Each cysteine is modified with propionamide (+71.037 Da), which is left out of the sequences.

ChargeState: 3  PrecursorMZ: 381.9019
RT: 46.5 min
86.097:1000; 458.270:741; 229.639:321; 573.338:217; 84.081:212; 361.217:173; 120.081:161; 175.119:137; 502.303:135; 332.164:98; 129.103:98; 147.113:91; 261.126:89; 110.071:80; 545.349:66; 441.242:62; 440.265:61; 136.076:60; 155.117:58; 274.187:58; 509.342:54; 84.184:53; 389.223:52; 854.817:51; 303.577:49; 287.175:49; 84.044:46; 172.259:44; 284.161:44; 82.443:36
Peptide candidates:
- KIM(+15.99)LALPSVR (99%)
Chemical formula: C51H94N14O13S
Error: -0.6 ppm
Matched intensity: 81%
Backbone bonds with an ion: 7 of 9
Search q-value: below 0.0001
Protein match: Protein phosphatase 1 regulatory subunit 7 (PPP1R7, Q3T0W4)
Location: 342-351
Taxon: Bos taurus
Peaks accounted for: 84.08 (imm(K-NH3)) | 86.10 (imm(L/I)) | 175.12 (y1) | 229.64 (y4(2+)) | 261.13 (int IM(+15.99)) | 274.19 (y2) | 284.16 (int PSV) | 287.18 (b5(2+)) | 332.16 (int M(+15.99)LA) | 361.22 (y3) | 389.22 (b3) | 440.27 (y4-H2O) | 441.24 (y4-NH3) | 458.27 (y4) | 502.30 (b4) | 509.34 (b5-CH4SO) | 545.35 (a5) | 573.34 (b5)

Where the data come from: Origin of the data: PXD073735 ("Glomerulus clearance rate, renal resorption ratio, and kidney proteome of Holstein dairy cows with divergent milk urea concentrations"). Sampled organism(s): Bos taurus. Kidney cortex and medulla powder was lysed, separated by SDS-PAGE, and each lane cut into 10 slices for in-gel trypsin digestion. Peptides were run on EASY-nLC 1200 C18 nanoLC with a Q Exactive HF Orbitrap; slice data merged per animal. The protease used was trypsin. Run on Q Exactive HF.